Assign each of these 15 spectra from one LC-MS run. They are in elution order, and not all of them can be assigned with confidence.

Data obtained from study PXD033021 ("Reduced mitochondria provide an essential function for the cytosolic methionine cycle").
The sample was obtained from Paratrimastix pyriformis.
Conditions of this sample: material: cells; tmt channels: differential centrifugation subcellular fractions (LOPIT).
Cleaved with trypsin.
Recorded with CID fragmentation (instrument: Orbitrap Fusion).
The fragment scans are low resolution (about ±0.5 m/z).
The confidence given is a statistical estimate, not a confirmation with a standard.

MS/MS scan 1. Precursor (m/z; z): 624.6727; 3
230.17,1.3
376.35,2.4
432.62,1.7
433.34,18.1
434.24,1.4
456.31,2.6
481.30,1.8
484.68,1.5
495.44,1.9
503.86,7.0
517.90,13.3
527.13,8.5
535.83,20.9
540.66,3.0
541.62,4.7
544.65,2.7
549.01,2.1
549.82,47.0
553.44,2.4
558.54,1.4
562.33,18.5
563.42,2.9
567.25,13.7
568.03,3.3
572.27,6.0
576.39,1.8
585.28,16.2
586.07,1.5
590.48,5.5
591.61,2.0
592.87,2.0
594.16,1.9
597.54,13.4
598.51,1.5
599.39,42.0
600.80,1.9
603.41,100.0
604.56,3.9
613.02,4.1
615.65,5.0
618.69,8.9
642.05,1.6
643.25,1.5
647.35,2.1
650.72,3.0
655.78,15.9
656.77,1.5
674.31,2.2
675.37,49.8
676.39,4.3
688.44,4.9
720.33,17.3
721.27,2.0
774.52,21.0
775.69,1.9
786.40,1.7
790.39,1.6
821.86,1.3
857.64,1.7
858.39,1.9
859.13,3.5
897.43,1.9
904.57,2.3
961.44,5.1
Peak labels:
376.35,y1
433.34,y2
562.33,y3
675.37,y4
774.52,y5
456.31,y6^2+
572.27,b4
904.57,b7
961.44,b8
549.82,b9^2+
599.39,b10^2+
655.78,b11^2+
720.33,b12^2+
618.69,parent-H2O^3+
434.24,y2 isotope
563.42,y3 isotope
676.39,y4 isotope
775.69,y5 isotope
Possible identities:
1. (tmt)-AAAEAM(ox)NGHVLEGK(tmt) (0.99)
Mods: a TMT 6/10/11-plex tag on the N-terminus, oxidation on M6 and a TMT 6/10/11-plex tag on K14
Explained intensity: 48%
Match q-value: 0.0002
Protein's organism: Paratrimastix pyriformis

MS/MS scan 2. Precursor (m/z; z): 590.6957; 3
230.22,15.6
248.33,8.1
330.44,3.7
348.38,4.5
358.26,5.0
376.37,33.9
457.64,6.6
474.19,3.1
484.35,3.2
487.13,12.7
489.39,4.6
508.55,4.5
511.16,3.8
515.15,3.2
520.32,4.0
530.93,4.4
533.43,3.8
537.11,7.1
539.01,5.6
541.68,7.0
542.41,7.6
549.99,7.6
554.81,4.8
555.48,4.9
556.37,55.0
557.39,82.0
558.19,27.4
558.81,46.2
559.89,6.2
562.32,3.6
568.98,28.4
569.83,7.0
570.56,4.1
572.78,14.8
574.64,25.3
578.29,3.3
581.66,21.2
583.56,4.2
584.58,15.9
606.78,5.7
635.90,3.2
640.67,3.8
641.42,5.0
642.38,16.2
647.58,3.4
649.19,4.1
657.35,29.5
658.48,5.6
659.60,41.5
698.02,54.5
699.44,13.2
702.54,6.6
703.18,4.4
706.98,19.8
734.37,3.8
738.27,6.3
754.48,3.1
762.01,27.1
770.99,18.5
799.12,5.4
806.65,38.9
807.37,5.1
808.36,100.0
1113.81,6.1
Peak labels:
376.37,y1
562.32,y3
659.60,y4
1113.81,y6
557.39,y6^2+
706.98,y9^2+
487.13,b2
657.35,b4
754.48,b5
556.37,b6^2+
698.02,b9^2+
641.42,y4-H2O
642.38,y8^2+ or y4-NH3
658.48,b4 isotope
Possible identities:
1. (tmt)-QEAVPK(tmt)PADK(tmt) (0.99)
Mods: a TMT 6/10/11-plex tag on the N-terminus, a TMT 6/10/11-plex tag on K6 and a TMT 6/10/11-plex tag on K10
Explained intensity: 39%
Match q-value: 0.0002
Protein's organism: Paratrimastix pyriformis

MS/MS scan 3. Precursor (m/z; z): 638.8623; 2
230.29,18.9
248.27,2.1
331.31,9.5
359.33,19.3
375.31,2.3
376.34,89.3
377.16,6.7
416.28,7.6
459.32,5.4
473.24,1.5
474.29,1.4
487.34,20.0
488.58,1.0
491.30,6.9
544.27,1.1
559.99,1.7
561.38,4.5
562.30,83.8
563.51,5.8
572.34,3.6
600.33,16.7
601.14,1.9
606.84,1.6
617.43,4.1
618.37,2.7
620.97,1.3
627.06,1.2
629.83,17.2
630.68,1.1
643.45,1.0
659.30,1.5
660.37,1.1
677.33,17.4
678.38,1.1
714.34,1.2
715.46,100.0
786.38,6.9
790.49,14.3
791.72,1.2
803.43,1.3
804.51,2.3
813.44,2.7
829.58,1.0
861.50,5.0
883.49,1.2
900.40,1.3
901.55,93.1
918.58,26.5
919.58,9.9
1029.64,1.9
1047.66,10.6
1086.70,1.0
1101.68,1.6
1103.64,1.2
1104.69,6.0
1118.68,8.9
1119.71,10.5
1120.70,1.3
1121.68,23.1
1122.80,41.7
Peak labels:
376.34,y1
491.30,y2
562.30,y3
677.33,y4
790.49,y5
861.50,y6
918.58,y7
416.28,b2
487.34,b3
600.33,b4
715.46,b5
786.38,b6
901.55,b7
331.31,a1
459.32,a3
572.34,a4
359.33,b1 or y1-NH3
629.83,parent-H2O^2+
377.16,y1 isotope
601.14,b4 isotope
678.38,y4 isotope
919.58,y7 isotope
Possible identities:
1. (tmt)-EGALDADK(tmt) (0.99)
Mods: a TMT 6/10/11-plex tag on the N-terminus and a TMT 6/10/11-plex tag on K8
Explained intensity: 76%
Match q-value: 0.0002
Protein's organism: Paratrimastix pyriformis

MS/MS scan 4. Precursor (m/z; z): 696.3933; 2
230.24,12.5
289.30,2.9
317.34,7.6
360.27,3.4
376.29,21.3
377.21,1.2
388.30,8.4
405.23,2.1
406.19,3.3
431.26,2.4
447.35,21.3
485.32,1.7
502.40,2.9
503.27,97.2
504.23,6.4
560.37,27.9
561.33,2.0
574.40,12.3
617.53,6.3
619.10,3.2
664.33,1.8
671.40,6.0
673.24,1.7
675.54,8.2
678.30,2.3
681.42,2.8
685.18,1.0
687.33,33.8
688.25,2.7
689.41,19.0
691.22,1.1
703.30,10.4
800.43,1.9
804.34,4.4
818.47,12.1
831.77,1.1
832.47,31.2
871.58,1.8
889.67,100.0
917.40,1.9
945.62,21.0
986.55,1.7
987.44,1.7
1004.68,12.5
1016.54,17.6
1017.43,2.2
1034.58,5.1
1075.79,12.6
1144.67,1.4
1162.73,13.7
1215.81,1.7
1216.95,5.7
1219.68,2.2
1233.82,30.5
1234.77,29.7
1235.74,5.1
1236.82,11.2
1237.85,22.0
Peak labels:
376.29,y1
447.35,y2
560.37,y3
689.41,y4
818.47,y5
889.67,y6
1004.68,y7
1075.79,y8
317.34,b1
388.30,b2
503.27,b3
574.40,b4
703.30,b5
832.47,b6
945.62,b7
1016.54,b8
671.40,y4-H2O
485.32,b3-H2O
289.30,a1
360.27,a2
687.33,parent-H2O^2+
377.21,y1 isotope
504.23,b3 isotope
561.33,y3 isotope
1017.43,b8 isotope
Possible identities:
1. (tmt)-SADAEELAK(tmt) (0.99)
Mods: a TMT 6/10/11-plex tag on the N-terminus and a TMT 6/10/11-plex tag on K9
Explained intensity: 71%
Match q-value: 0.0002
Protein's organism: Paratrimastix pyriformis

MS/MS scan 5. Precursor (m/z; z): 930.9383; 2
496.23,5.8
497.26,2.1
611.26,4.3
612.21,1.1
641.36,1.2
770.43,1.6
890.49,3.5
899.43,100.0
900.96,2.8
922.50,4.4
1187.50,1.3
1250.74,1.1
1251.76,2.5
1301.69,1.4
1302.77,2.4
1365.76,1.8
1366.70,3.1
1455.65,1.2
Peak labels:
496.23,y4
611.26,y5
641.36,b4
770.43,b5
899.43,b6-H2O
497.26,y4 isotope
612.21,y5 isotope
Possible identities:
1. (tmt)-LGLQEM(ox)SMDDSYAR (0.55)
2. (tmt)-LGLQEMSM(ox)DDSYAR (0.35)
Same sequence; the site is what is uncertain.
Protein's organism: Paratrimastix pyriformis

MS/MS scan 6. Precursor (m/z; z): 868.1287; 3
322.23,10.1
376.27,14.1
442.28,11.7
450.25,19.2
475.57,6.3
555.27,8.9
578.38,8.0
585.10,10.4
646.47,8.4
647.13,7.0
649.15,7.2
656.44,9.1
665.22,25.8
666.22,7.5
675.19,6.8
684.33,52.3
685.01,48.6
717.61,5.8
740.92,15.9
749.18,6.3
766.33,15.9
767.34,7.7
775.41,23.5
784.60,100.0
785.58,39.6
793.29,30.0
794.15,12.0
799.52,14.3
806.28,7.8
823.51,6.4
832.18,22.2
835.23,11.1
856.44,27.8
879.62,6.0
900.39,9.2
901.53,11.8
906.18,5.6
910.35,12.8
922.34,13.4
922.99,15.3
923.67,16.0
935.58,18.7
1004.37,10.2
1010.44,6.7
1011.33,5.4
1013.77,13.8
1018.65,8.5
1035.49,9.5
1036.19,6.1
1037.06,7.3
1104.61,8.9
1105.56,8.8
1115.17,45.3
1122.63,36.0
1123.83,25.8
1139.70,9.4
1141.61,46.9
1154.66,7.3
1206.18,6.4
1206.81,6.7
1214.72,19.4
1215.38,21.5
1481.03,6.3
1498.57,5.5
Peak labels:
322.23,y2
450.25,y3
578.38,y4
665.22,y5
793.29,y6
922.34,y7
1035.49,y8
1122.63,y9
910.35,y16^2+
442.28,b2
555.27,b3
656.44,b4
1010.44,b7
1139.70,b8
684.33,b11^2+
1481.03,b12
740.92,b12^2+
1214.72,b20^2+
1104.61,y9-H2O
766.33,b5-H2O
832.18,b14-H2O^2+
775.41,y6-H2O or b13-H2O^2+
784.60,b13^2+ or b5
666.22,y5 isotope
767.34,b5-H2O isotope
794.15,y6 isotope
1011.33,b7 isotope
Possible identities:
1. (tmt)-LVLTQPEEGNGLSLEQSQQFR (0.99)
Mods: a TMT 6/10/11-plex tag on the N-terminus
Explained intensity: 49%
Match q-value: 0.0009
Protein's organism: Paratrimastix pyriformis

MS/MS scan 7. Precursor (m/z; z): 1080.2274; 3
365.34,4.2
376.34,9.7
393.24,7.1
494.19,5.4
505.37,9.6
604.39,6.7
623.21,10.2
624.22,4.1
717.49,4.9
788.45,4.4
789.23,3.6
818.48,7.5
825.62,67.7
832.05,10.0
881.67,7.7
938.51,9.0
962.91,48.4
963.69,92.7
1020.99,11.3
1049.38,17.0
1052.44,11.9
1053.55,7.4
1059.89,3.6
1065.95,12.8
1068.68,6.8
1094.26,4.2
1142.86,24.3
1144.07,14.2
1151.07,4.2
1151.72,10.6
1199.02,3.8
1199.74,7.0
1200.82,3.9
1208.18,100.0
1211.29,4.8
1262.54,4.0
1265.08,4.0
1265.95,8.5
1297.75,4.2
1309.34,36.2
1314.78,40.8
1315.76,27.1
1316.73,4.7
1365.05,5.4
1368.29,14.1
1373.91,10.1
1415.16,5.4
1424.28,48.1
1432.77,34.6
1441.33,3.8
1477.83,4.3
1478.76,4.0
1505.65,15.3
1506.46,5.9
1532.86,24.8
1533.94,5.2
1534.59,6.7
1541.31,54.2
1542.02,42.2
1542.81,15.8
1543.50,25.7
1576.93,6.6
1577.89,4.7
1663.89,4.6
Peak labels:
376.34,y1
505.37,y2
604.39,y3
717.49,y4
818.48,y5
1142.86,y8
788.45,y12^2+
832.05,y13^2+
881.67,y14^2+
962.91,y15^2+
1020.99,y16^2+
1094.26,y17^2+
393.24,b1
623.21,b3
825.62,b5
938.51,b6
1052.44,b7
1199.74,b8
1314.78,b9
1477.83,b10
1576.93,b11
1663.89,b12
1049.38,b16^2+
1211.29,b19^2+
1297.75,b9-NH3
365.34,a1
624.22,b3 isotope
1053.55,b7 isotope
1200.82,b8 isotope
1315.76,b9 isotope
1478.76,b10 isotope
1577.89,b11 isotope
Possible identities:
1. (tmt)-YTESDLNFDYVSGGYRPQVTLVEK(tmt) (0.99)
Mods: a TMT 6/10/11-plex tag on the N-terminus and a TMT 6/10/11-plex tag on K24
Explained intensity: 39%
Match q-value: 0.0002
Protein's organism: Paratrimastix pyriformis

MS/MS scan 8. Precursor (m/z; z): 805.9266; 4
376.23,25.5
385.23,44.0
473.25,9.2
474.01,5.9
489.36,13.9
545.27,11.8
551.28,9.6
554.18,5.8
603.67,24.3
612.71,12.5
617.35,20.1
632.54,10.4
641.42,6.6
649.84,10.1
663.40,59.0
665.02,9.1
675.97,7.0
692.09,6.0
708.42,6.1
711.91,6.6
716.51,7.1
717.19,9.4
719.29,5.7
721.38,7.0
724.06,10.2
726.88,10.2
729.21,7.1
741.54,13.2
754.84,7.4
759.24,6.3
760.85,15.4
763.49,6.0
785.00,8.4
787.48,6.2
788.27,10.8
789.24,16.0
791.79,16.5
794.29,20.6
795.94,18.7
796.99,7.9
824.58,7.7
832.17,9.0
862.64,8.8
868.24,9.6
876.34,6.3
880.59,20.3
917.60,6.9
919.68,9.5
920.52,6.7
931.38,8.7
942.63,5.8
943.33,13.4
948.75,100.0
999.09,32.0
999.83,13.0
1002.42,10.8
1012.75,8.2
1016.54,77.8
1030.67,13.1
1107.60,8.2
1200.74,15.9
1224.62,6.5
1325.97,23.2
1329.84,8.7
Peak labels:
376.23,y1
489.36,y2
617.35,y3
716.51,y4
794.29,y14^2+
948.75,y17^2+
999.09,y18^2+
1224.62,b9
663.40,b10^2+
785.00,y14-H2O^2+
1107.60,b8-H2O
1200.74,b22-H2O^2+
763.49,a5
Possible identities:
1. (tmt)-VDYIAC(cam)SSVTPPDTPTGAVGEASVQLK(tmt) (0.90)
Mods: a TMT 6/10/11-plex tag on the N-terminus, carbamidomethylation on C6 and a TMT 6/10/11-plex tag on K27
Explained intensity: 34%
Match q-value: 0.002
Protein's organism: Paratrimastix pyriformis

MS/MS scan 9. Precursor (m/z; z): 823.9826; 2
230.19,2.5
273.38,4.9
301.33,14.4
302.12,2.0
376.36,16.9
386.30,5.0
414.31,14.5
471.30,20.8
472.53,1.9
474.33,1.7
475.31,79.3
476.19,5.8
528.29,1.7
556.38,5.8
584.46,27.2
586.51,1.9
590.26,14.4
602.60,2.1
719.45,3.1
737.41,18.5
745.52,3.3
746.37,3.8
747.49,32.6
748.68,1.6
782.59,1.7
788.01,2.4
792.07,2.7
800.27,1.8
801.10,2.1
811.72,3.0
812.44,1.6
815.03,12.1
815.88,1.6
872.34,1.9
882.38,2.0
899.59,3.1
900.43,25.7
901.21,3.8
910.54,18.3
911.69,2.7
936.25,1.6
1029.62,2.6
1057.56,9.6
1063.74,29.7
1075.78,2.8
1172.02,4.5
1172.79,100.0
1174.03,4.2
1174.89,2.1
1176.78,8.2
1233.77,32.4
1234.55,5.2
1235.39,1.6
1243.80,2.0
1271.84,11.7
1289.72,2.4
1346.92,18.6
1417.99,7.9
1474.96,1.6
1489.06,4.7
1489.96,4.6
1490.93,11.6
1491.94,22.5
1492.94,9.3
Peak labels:
376.36,y1
475.31,y2
590.26,y3
737.41,y4
900.43,y5
1063.74,y6
1176.78,y7
1233.77,y8
1346.92,y9
301.33,b1
414.31,b2
471.30,b3
584.46,b4
747.49,b5
910.54,b6
1057.56,b7
1172.79,b8
1271.84,b9
273.38,a1
386.30,a2
556.38,a4
1029.62,a7
1243.80,a9
815.03,parent-H2O^2+
476.19,y2 isotope
748.68,b5 isotope
911.69,b6 isotope
Possible identities:
1. (tmt)-AIGLYYFDVK(tmt) (0.99)
Mods: a TMT 6/10/11-plex tag on the N-terminus and a TMT 6/10/11-plex tag on K10
Explained intensity: 79%
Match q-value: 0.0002
Protein's organism: Paratrimastix pyriformis

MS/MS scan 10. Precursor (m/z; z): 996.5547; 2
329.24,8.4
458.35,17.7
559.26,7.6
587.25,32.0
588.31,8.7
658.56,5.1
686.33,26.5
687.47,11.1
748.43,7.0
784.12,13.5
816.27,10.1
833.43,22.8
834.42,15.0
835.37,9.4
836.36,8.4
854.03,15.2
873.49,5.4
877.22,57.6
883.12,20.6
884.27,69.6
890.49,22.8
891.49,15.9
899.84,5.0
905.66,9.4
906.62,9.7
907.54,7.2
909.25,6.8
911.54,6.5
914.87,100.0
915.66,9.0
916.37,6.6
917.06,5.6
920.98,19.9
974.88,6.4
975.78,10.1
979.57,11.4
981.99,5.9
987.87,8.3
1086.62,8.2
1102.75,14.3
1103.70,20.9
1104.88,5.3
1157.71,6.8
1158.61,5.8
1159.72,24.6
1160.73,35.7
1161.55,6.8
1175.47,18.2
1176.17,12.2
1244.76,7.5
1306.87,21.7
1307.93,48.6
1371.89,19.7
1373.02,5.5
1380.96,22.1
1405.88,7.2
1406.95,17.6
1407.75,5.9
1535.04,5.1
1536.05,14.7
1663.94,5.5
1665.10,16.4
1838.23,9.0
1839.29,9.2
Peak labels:
748.43,y6
906.62,y8
1102.75,y10
1159.72,y11
1306.87,y12
1405.88,y13
1535.04,y14
1663.94,y15
329.24,b1
458.35,b2
587.25,b3
686.33,b4
833.43,b5
890.49,b6
1086.62,b8
1157.71,b9
1244.76,b10
873.49,b6-NH3
559.26,a3
658.56,a4
987.87,parent-H2O^2+
588.31,b3 isotope
687.47,b4 isotope
834.42,b5 isotope
891.49,b6 isotope
907.54,y8 isotope
1158.61,b9 isotope
Possible identities:
1. (tmt)-VEEVFGPVASPLYTVR (0.99)
Mods: a TMT 6/10/11-plex tag on the N-terminus
Explained intensity: 33%
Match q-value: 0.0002
Protein's organism: Paratrimastix pyriformis

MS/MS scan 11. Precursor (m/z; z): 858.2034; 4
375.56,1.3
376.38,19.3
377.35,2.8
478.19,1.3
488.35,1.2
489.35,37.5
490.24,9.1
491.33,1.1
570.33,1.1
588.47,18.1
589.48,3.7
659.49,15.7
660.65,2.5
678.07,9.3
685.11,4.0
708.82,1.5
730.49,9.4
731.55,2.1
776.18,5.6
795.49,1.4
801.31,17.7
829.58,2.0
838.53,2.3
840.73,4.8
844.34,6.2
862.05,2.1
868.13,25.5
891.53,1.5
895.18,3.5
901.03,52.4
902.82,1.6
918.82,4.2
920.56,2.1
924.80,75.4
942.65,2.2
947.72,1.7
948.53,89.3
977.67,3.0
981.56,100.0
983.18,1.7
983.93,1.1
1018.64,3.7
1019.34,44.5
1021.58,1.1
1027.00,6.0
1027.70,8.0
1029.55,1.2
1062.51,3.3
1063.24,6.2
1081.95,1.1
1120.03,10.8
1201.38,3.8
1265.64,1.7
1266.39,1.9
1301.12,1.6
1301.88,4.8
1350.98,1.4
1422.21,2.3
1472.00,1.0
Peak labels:
376.38,y1
489.35,y2
588.47,y3
659.49,y4
730.49,y5
829.58,y6
678.07,b11^2+
776.18,b13^2+
840.73,b14^2+
920.56,b15^2+
977.67,b16^2+
1027.00,b17^2+
1062.51,b18^2+
1120.03,b19^2+
1201.38,b20^2+
377.35,y1 isotope
490.24,y2 isotope
589.48,y3 isotope
660.65,y4 isotope
731.55,y5 isotope
Possible identities:
1. (tmt)-LNADFAGAHVEPVEC(cam)NVANYEAVAAVIK(tmt) (0.99)
Mods: a TMT 6/10/11-plex tag on the N-terminus, carbamidomethylation on C15 and a TMT 6/10/11-plex tag on K28
Explained intensity: 26%
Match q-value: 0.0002
Protein's organism: Paratrimastix pyriformis

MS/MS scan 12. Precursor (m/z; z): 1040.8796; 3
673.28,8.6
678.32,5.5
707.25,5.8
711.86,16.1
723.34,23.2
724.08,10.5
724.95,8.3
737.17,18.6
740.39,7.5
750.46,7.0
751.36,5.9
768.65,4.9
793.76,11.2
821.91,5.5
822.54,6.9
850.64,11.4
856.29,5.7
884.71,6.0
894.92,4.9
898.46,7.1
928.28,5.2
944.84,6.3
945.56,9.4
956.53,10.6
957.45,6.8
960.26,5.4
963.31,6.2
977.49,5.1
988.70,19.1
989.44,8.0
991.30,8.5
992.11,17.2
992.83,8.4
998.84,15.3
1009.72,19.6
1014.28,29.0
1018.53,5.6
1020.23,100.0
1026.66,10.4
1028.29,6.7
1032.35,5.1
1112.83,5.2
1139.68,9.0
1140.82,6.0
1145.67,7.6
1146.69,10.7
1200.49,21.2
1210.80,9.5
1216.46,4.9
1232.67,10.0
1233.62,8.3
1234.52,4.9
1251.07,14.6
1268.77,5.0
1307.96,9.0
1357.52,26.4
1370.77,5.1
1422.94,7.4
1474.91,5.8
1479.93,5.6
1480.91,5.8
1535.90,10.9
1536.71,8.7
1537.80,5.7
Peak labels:
1026.66,y8
1139.68,y9
1210.80,y10
1535.90,y15
768.65,y15^2+
945.56,y18^2+
988.70,b8
673.28,b11^2+
737.17,b12^2+
793.76,b13^2+
850.64,b15^2+
1140.82,y9 isotope
1536.71,y15 isotope
Possible identities:
1. (tmt)-HEGAVPPAGWLQLGGPGGAIQFENVSFR (0.90)
Mods: a TMT 6/10/11-plex tag on the N-terminus
Explained intensity: 20%
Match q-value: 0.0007
Protein's organism: Paratrimastix pyriformis

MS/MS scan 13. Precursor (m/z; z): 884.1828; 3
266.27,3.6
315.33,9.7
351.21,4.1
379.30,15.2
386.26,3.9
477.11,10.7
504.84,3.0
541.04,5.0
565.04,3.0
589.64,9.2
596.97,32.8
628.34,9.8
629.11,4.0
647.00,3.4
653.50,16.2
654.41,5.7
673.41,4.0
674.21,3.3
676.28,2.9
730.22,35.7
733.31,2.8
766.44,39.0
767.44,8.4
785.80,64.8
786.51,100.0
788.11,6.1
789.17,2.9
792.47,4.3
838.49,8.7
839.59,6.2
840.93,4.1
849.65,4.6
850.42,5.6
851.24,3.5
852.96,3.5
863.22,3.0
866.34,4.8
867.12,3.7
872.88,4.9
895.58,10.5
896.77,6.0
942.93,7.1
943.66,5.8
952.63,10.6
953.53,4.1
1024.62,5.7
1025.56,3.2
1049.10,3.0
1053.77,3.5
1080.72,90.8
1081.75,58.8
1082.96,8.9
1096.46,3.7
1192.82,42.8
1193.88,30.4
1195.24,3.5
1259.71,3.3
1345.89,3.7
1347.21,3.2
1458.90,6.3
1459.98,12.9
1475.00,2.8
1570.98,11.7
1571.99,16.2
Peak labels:
266.27,y5^2+
628.34,y6
838.49,y8
895.58,y9
1024.62,y10
1192.82,y12
596.97,y12^2+
1570.98,y16
785.80,y16^2+
386.26,b2
653.50,b5
766.44,b6
952.63,b7
477.11,b7^2+
1080.72,b8
589.64,b9^2+
1345.89,b11
1458.90,b12
730.22,b12^2+
654.41,b5 isotope
767.44,b6 isotope
896.77,y9 isotope
953.53,b7 isotope
1025.56,y10 isotope
1081.75,b8 isotope
1193.88,y12 isotope
Possible identities:
1. (tmt)-GVPVAIWQPPALPAEGPLPATALR (0.99)
Mods: a TMT 6/10/11-plex tag on the N-terminus
Explained intensity: 65%
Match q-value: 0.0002
Protein's organism: Paratrimastix pyriformis

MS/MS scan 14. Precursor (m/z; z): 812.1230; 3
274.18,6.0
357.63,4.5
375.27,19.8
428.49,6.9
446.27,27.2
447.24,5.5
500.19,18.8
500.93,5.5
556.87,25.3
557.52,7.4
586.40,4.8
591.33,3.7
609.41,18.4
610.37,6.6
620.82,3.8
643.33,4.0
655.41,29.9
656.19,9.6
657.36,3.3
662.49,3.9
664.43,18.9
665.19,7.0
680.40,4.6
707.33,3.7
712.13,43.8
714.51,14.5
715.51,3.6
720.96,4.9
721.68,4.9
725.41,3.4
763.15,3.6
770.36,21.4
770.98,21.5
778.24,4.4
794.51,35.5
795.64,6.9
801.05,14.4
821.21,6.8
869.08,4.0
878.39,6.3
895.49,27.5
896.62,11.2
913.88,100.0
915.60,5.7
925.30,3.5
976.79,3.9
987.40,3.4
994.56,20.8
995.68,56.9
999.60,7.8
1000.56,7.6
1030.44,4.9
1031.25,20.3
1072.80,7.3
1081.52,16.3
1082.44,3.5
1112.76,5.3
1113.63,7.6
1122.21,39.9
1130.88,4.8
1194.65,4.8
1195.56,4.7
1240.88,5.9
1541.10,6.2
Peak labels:
274.18,y2
375.27,y3
446.27,y4
609.41,y5
680.40,y6
794.51,y7
895.49,y8
994.56,y9
1194.65,y11
925.30,y18^2+
586.40,b4
643.33,b5
714.51,b6
999.60,b9
1112.76,b10
556.87,b10^2+
1240.88,b11
620.82,b11^2+
664.43,b12^2+
720.96,b13^2+
770.36,b14^2+
821.21,b15^2+
913.88,b17^2+
1081.52,b20^2+
1130.88,b21^2+
591.33,y5-H2O
655.41,b12-H2O^2+
712.13,b13-H2O^2+
869.08,b16-H2O^2+
447.24,y4 isotope
610.37,y5 isotope
715.51,b6 isotope
795.64,y7 isotope
Possible identities:
1. (tmt)-LTAAGAVDALQSLVTNAYATVR (0.99)
Mods: a TMT 6/10/11-plex tag on the N-terminus
Explained intensity: 62%
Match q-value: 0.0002
Protein's organism: Paratrimastix pyriformis

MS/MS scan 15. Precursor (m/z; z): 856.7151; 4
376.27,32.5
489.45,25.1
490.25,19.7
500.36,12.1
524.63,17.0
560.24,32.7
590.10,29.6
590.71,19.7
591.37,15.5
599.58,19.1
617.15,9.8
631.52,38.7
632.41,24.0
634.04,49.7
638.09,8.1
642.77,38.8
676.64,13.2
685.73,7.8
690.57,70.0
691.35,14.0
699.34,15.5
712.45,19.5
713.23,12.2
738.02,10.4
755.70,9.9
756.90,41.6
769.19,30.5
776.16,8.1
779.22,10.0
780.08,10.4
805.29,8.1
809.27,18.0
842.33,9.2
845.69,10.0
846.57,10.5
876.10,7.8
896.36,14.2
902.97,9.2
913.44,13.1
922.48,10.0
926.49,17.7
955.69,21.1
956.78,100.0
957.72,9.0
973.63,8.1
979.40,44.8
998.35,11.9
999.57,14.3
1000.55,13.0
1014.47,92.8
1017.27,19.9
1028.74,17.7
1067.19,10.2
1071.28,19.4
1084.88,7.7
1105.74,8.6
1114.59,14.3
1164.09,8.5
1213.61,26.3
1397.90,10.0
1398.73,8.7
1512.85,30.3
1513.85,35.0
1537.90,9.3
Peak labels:
376.27,y1
489.45,y2
631.52,y4
999.57,y8
500.36,y8^2+
956.78,y16^2+
1014.47,y17^2+
1114.59,y19^2+
591.37,b3
599.58,b9^2+
1397.90,b11
1512.85,b12
1398.73,b11 isotope
1513.85,b12 isotope
Possible identities:
1. (tmt)-DVFTGFTSLSLDPPM(ox)TLEEVPASIAALK(tmt) (0.90)
Mods: a TMT 6/10/11-plex tag on the N-terminus, oxidation on M15 and a TMT 6/10/11-plex tag on K28
Explained intensity: 34%
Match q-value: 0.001
Protein's organism: Paratrimastix pyriformis